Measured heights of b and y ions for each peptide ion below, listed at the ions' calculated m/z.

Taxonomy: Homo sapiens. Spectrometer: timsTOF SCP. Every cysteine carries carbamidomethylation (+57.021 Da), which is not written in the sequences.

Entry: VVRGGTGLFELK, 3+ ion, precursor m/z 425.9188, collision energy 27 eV
469.288 = 62 [b5]
536.308 = 74 [y4]
627.357 = 72 [b7]
706.413 = 100 [y6]
740.441 = 89 [b8]

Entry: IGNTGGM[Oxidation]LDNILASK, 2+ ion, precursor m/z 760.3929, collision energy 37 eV
234.145 = 59 [y2]
285.156 = 70 [b3]
305.182 = 92 [y3]
386.203 = 52 [b4]
418.266 = 100 [y4]
443.225 = 39 [b5]
500.246 = 25 [b6]
531.350 = 28 [y5]
645.393 = 65 [y6]
760.366 = 74 [b8]
760.420 = 75 [y7]
873.504 = 24 [y8]
875.393 = 30 [b9]
989.436 = 29 [b10]
1020.539 = 39 [y9]
1077.561 = 37 [y10]
1102.520 = 7 [b11]
1134.582 = 45 [y11]
1215.604 = 51 [b12]
1235.630 = 47 [y12]
1286.641 = 33 [b13]

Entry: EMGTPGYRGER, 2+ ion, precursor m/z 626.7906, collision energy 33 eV
318.112 = 100 [b3]
361.183 = 80 [y3]
419.159 = 99 [b4]
834.422 = 58 [y7]
992.491 = 32 [y9]
1078.462 = 60 [b10]

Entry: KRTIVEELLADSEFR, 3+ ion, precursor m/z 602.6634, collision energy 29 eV
364.227 = 83 [b6++]
419.209 = 86 [y7++]
428.748 = 74 [b7++]
485.290 = 81 [b8++]
538.262 = 67 [y4]
540.272 = 59 [y9++]
541.832 = 67 [b9++]
577.351 = 60 [b10++]
598.404 = 81 [b5]
634.864 = 99 [b11++]
653.289 = 100 [y5]
724.326 = 51 [y6]
727.446 = 14 [b6]
837.410 = 62 [y7]
856.489 = 89 [b7]
950.494 = 40 [y8]
969.573 = 62 [b8]

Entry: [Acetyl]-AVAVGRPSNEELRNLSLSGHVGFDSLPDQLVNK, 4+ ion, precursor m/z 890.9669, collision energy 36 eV
360.224 = 93 [y3]
473.308 = 100 [y4]
601.367 = 97 [y5]
711.378 = 87 [b13++]
716.378 = 71 [y13++]
716.394 = 92 [y6]
813.418 = 60 [y15++]
813.446 = 53 [y7]
824.942 = 75 [b15++]
925.000 = 24 [b17++]
926.531 = 33 [y8]
997.027 = 57 [b19++]
1013.534 = 18 [y19++]
1065.556 = 29 [b20++]
1128.589 = 52 [y10]
1332.679 = 21 [y12]

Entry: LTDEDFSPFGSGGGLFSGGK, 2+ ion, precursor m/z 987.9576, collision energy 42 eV
348.188 = 100 [y4]
495.256 = 97 [y5]
574.235 = 94 [b5]
665.362 = 97 [y7]
721.304 = 80 [b6]
722.383 = 70 [y8]
779.405 = 52 [y9]
808.336 = 69 [b7]
866.437 = 83 [y10]
923.458 = 87 [y11]
1052.457 = 28 [b9]
1167.579 = 88 [y13]
1196.511 = 79 [b11]
1254.611 = 23 [y14]

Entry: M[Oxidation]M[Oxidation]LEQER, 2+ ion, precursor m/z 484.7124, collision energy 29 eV
295.078 = 52 [b2]
304.162 = 98 [y2]
432.220 = 77 [y3]
561.263 = 100 [y4]
674.347 = 73 [y5]
821.382 = 27 [y6]

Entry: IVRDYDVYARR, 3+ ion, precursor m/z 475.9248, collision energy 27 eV
331.220 = 35 [y2]
332.698 = 75 [y5++]
369.261 = 32 [b3]
471.743 = 100 [y7++]
529.257 = 65 [y8++]
548.277 = 29 [b9++]
565.320 = 47 [y4]
626.328 = 18 [b10++]
647.351 = 41 [b5]
762.378 = 67 [b6]
861.446 = 10 [b7]
1057.506 = 44 [y8]

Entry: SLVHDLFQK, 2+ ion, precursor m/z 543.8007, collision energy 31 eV
422.240 = 38 [y3]
437.251 = 62 [b4]
535.324 = 23 [y4]
552.278 = 64 [b5]
650.351 = 98 [y5]
665.362 = 100 [b6]
787.410 = 48 [y6]
812.430 = 75 [b7]
886.478 = 56 [y7]
940.489 = 28 [b8]

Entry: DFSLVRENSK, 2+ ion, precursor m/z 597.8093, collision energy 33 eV
234.145 = 100 [y2]
350.135 = 48 [b3]
463.219 = 57 [b4]
477.230 = 29 [y4]
633.331 = 38 [y5]
732.400 = 33 [y6]
845.484 = 43 [y7]
847.431 = 29 [b7]
932.516 = 26 [y8]
1048.506 = 24 [b9]